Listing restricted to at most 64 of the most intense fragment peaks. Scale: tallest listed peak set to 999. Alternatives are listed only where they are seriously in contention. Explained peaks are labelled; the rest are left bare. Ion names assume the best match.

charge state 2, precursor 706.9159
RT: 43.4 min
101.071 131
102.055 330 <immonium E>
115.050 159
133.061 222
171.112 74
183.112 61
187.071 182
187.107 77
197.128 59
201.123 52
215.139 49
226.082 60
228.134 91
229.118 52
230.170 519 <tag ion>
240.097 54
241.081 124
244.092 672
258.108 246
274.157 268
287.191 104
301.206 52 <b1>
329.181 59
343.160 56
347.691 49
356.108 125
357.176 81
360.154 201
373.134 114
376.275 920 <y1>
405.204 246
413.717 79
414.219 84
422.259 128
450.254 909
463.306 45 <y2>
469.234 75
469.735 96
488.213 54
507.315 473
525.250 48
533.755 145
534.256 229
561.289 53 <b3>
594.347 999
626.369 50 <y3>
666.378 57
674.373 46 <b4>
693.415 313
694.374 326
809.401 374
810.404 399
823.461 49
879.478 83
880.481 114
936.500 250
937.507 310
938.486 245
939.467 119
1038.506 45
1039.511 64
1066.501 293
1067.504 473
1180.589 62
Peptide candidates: {"[TMT6plex]-AMELLYSK[TMT6plex]": 0.90}
PTMs: a TMT 6/10/11-plex tag on the N-terminus and a TMT 6/10/11-plex tag on K8 | Monoisotopic mass: 1411.8151 Da | Precursor mass error: +1.5 ppm | Intensity explained: 16% | Cleavages seen: 6 of 7 | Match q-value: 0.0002 | From protein: Trigger factor (tig, A0A6P1ZGE1) | Species: Oceanidesulfovibrio marinus | Order not shown by the fragments: M2-E3

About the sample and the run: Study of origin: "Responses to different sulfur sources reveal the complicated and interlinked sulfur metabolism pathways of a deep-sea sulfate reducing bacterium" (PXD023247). Sample origin: Oceanidesulfovibrio marinus. The sample: run type: fraction series; strain: CS1; material: cells. Digestion of the proteins employed trypsin. The fragmentation method was HCD, and the measurements were made on Q Exactive Plus.